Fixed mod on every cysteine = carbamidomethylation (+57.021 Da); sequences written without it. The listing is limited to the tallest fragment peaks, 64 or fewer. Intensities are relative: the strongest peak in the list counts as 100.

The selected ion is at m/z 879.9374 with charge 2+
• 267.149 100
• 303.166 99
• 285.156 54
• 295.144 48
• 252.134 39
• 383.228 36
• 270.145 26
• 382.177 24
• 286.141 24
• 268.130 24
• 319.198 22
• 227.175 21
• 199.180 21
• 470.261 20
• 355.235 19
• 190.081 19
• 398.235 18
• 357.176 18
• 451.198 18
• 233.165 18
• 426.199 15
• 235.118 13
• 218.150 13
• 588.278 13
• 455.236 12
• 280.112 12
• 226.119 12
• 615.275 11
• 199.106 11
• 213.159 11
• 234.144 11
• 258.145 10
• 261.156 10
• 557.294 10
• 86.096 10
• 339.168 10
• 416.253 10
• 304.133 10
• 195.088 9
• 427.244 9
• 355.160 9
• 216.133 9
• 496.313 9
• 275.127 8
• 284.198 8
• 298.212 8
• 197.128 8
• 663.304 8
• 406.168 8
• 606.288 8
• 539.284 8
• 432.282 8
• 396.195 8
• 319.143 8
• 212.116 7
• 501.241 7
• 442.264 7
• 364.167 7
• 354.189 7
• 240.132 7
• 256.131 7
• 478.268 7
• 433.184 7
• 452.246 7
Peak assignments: 86.10 -> L/I immonium, 190.08 -> y2, 252.13 -> int. PTA-H2O, 267.15 -> a2, 270.15 -> int. PTA, 284.20 -> int. ILG, 285.16 -> y3-H2O, 286.14 -> y3-NH3, 295.14 -> b2, 298.21 -> int. AIL, 303.17 -> y3, 319.14 -> int. FGN, 355.24 -> int. AILG, 357.18 -> int. SPTA, 364.17 -> b3-H2O, 382.18 -> b3, 383.23 -> int. PTAI, 416.25 -> y4, 451.20 -> b4-H2O, 470.26 -> y5-NH3, 496.31 -> int. PTAIL
Best match: FFSSFGNLSSPTAILGN
Chance of being right: 70%
Other contenders: none found

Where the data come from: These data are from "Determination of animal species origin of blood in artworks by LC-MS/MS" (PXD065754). Experimental condition: extract: tryptic peptide digest. The proteins had been digested by trypsin. The measurements were made on timsTOF HT.